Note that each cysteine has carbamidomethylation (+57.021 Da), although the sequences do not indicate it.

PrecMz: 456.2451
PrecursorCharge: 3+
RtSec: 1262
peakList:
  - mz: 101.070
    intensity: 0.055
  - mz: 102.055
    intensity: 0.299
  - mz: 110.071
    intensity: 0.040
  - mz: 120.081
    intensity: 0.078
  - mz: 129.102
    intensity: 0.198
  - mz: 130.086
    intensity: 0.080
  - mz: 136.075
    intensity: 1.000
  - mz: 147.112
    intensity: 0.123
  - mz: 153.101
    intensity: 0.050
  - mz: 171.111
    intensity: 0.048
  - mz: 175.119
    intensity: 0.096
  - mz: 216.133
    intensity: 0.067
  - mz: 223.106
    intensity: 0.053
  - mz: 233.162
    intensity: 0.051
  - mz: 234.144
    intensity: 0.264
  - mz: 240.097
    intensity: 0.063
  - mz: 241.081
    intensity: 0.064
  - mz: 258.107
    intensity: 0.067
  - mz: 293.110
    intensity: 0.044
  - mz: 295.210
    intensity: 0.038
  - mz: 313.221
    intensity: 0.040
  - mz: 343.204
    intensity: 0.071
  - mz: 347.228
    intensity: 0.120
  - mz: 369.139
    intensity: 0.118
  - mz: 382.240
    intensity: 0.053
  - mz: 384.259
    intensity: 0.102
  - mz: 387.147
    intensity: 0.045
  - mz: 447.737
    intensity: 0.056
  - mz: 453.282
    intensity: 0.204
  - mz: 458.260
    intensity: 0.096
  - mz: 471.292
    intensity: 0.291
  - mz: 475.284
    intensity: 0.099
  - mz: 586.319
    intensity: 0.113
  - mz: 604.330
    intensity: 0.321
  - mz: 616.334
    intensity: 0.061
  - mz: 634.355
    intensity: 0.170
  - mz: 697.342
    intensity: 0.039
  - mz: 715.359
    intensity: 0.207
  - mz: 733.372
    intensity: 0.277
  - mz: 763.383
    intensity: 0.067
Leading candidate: KALASYEEQLSK
Probability correct: 99%
PTMs: none | Molecular formula: C60H99N15O21 | Theoretical neutral mass: 1365.7140 Da | Matched intensity: 85% | Bonds covered: 9 of 11 | Protein's organism: Sordaria macrospora | Measured neutral mass: 1365.713 Da | Order not fixed by the main ion series: K1-L3
Identified fragments: 136.075 is imm(Y), 604.330 is y(5), 102.055 is imm(E), 471.292 is b(5), 733.372 is y(6), 234.144 is y(2), 715.359 is y(6)-H2O, 453.282 is b(5)-H2O, 129.102 is y(1)-H2O, 634.355 is b(6), 147.112 is y(1), 347.228 is y(3), 369.139 is internal EEQ-H2O, 586.319 is y(5)-H2O, 384.259 is b(4), 475.284 is y(4), 458.260 is y(4)-NH3, 130.086 is y(1)-NH3, 216.133 is y(2)-H2O, 258.107 is internal EQ, 240.097 is internal EQ-H2O, 101.070 is imm(Q), 387.147 is internal EEQ, 293.110 is internal YE, 313.221 is b(3), 295.210 is b(3)-H2O

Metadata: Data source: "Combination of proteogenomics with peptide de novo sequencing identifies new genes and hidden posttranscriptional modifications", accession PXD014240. Species sampled: Sordaria macrospora. Sample conditions: strain: R19027 (wild type); genotype: wild type; genome: PRJNA391581; material: mycelium; time: 7 days; medium: BMM liquid medium; method: trypsin digestion, pH 8. The digestion used trypsin.